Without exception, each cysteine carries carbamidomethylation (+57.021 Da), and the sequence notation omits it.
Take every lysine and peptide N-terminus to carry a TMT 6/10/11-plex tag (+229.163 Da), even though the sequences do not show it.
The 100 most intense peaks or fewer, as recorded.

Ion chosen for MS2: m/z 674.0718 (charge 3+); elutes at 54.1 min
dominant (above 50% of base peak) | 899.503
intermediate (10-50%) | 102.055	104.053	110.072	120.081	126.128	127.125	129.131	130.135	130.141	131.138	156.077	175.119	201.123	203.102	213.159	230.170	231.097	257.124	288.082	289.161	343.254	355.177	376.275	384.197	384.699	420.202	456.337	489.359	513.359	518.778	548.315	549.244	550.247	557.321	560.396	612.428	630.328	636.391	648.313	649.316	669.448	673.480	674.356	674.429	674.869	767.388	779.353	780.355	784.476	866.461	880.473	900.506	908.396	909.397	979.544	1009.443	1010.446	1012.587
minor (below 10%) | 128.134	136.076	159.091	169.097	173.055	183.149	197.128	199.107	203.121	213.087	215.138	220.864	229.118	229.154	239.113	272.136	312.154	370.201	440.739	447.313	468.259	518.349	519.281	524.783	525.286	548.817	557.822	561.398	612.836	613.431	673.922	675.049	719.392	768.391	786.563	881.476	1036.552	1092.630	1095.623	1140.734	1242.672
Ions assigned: 376.275: y1, 489.359: y2, 560.396: y3, 786.563: y5, 1140.734: y8, 630.328: b4, 767.388: b5, 384.197: b5++, 880.473: b6, 440.739: b6++, 524.783: b8++, 102.055: imm E, 110.072: imm H, 159.091: imm W, 230.170: cleaved tag, 126.128: reporter ion, 127.125: reporter ion, 128.134: reporter ion, 129.131: reporter ion, 130.135: reporter ion, 130.141: reporter ion, 131.138: reporter ion, 384.699: b5++ isotope, 525.286: b8++ isotope, 561.398: y3 isotope, 768.391: b5 isotope, 881.476: b6 isotope
Candidate peptides: {"AAEEHIPAWLLALK": "very strong, 99%"}
Modifications: only the fixed ones
Precursor mass error: +0.6 ppm
Explained intensity: 23%
Bond coverage: 8 of 13
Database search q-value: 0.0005
Source protein: Mechanosensitive ion channel (DQK91_15635, A0A6P1ZDW5)
Neutral mass: 2019.194 Da
Residues whose order the peaks leave open: A1-E4, P7-A8
Probable second peptide in the scan: LIGVGDDITEMVEMNR/3 at m/z 674.35, with 175.119: y1, 289.161: y2, 420.202: y3, 456.337: b2, 513.359: b3, 549.244: y4, 612.428: b4, 648.313: y5, 669.448: b5, 779.353: y6, 784.476: b6, 899.503: b7, 908.396: y7, 1009.443: y8, 1012.587: b8, 1242.672: b10

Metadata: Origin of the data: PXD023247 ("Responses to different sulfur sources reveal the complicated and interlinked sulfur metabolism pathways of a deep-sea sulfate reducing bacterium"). The biological source of the sample is Oceanidesulfovibrio marinus. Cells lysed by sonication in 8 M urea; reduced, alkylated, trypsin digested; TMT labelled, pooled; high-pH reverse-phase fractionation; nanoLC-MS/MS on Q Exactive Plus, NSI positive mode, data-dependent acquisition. Experimental condition: run type: fraction series; strain: CS1; material: cells. Proteolysis: trypsin. MS/MS on Q Exactive Plus, fragmentation by HCD.